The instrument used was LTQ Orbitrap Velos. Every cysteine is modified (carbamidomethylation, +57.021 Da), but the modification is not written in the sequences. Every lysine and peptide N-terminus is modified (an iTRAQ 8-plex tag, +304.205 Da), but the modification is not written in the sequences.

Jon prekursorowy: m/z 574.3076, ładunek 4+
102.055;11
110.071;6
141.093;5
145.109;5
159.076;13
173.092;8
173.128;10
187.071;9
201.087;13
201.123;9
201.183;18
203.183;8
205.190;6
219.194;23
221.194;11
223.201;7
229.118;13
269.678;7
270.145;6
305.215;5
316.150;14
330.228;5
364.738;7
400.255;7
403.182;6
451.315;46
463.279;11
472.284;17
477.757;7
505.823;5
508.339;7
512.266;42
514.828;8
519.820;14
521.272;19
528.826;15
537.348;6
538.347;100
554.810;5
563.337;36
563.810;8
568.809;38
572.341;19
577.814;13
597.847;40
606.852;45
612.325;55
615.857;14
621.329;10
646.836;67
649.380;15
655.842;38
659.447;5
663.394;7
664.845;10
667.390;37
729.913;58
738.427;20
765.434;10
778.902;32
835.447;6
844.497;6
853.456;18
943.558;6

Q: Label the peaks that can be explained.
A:
y1+ +K: 451.32
y2+ +S: 538.35
y2++: 269.68
y3+ +E: 667.39
y4+ +A: 738.43
y5+ +D: 853.46
b3+ +RVV: 659.45
b3++: 330.23
b6++ +S[Phospho]AG: 477.76
b7++ +S: 521.27
b8++ +L: 577.81
b9++ +S: 621.33
b10++ +S: 664.85
b12++ +LD: 778.90
y3-H2O+: 649.38
y5-H2O+: 835.45
b4-H3PO4++: 364.74
b5-H3PO4++: 400.26
b7-H3PO4+: 943.56
b7-H3PO4++: 472.28
b7-H2O++: 512.27
b8-H3PO4++: 528.83
b8-H2O++: 568.81
b9-H3PO4++: 572.34
b9-H2O++: 612.33
b10-H3PO4++: 615.86
b10-H2O++: 655.84
b12-H3PO4++: 729.91
b13-H3PO4++: 765.43
int. DA-CO: 159.08
int. AE-CO: 173.09
int. SL-CO: 173.13
int. DA: 187.07
int. AE: 201.09
int. SL: 201.12
int. LD: 229.12
int. SLD: 316.15
int. SSLD: 403.18
E immonium: 102.06
tag ion: 305.22

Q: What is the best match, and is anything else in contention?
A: RVVS[Phospho]AGSLSSLDAESK
Reliability: secure